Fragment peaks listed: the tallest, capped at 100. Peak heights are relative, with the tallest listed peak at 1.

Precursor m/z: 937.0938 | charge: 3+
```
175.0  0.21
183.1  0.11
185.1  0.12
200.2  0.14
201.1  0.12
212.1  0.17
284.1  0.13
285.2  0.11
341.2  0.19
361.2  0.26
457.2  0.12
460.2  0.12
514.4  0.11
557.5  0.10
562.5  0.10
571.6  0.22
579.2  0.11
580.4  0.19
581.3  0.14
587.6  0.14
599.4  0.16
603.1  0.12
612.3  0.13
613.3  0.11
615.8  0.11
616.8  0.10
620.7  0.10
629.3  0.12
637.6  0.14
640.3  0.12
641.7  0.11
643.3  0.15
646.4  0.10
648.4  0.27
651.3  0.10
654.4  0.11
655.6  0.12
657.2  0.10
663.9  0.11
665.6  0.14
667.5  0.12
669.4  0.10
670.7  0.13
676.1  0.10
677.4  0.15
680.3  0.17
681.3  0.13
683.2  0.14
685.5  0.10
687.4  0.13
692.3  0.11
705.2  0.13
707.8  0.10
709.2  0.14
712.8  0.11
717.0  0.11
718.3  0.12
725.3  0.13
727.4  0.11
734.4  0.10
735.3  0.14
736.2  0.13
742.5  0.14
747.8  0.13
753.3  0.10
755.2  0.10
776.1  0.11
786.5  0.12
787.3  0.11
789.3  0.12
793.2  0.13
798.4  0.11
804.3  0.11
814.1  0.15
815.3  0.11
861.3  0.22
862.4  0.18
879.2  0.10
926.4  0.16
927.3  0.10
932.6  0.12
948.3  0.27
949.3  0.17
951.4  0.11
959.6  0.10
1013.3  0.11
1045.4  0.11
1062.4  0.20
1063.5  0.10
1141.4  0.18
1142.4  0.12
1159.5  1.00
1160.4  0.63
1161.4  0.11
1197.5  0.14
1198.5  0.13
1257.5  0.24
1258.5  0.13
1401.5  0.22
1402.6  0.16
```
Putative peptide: AQKEEGPADSLALGNAPNSGSS(+79.97)STVGER (prob. 55%) / AQKEEGPADSLALGNAPNSGS(+79.97)SSTVGER (prob. 30%) / something unlisted (prob. 15%)
The site of the modification is ambiguous.
Organism: Arabidopsis thaliana
Annotated peaks (top candidate): y1+ = 175.0 | y3+ = 361.2 | y4+ = 460.2 | y6+ = 648.4 | y11+ = 1160.4 | y12+ = 1257.5 | b2+ = 200.2 | b4+ = 457.2 | b6+ = 643.3 | b9+ = 926.4 | b12++ = 599.4 | y9-H3PO4+ = 861.3 | y11-H3PO4+ = 1062.4 | y12-H3PO4+ = 1159.5 | b2-NH3+ = 183.1 | b9+ isotope = 927.3 | y11-H3PO4+ isotope = 1063.5 | y11+ isotope = 1161.4 | y12+ isotope = 1258.5

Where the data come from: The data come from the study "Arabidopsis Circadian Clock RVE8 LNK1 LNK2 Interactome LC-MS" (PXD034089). Sampled organism(s): Arabidopsis thaliana. The sample: material: seedlings; medium: half-strength Murashige and Skoog agar with 1% sucrose; setting: 12 h light:12 h dark, 22 °C; treatment: RVE8-HFC bait; genotype: RVE8p::RVE8-HFC in rve8-1 mutant; time: ZT9. Tandem mass spectra were obtained on Orbitrap Fusion Lumos. Fragment tolerance: 0.5 m/z.